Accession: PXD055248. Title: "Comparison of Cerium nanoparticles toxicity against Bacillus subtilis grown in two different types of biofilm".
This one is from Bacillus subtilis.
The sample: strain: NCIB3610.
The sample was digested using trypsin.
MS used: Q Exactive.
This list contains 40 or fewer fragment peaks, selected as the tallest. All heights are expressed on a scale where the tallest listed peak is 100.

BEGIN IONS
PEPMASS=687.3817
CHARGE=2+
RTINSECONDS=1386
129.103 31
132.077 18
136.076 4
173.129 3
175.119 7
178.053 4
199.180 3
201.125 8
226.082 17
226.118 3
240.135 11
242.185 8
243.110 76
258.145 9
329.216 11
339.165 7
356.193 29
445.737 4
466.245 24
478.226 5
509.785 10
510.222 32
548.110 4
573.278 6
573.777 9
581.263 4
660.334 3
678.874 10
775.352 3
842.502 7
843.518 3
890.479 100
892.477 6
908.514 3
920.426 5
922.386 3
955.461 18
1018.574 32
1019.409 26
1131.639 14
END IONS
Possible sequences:
1) NQIKPLVDAGYR, confident
Modified residues: none
Elemental formula: C61H100N18O18
Calculated monoisotopic mass: 1372.7463 Da
Precursor error: +1.9 ppm
Explained intensity: 60%
Backbone bonds with an ion: 6 of 11
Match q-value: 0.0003
Taxon: Bacillus subtilis
Labelled peaks:
y8: 890.479
b2: 243.110
y9: 1018.574
b3: 356.193
y4: 466.245
b2-NH3: 226.082
y10: 1131.639
y9^2: 509.785
parent-NH3^2: 678.874
internal IK: 242.185
y1: 175.119
b3-NH3: 339.165
y5: 581.263
y8^2: 445.737
Y immonium: 136.076
b8: 908.514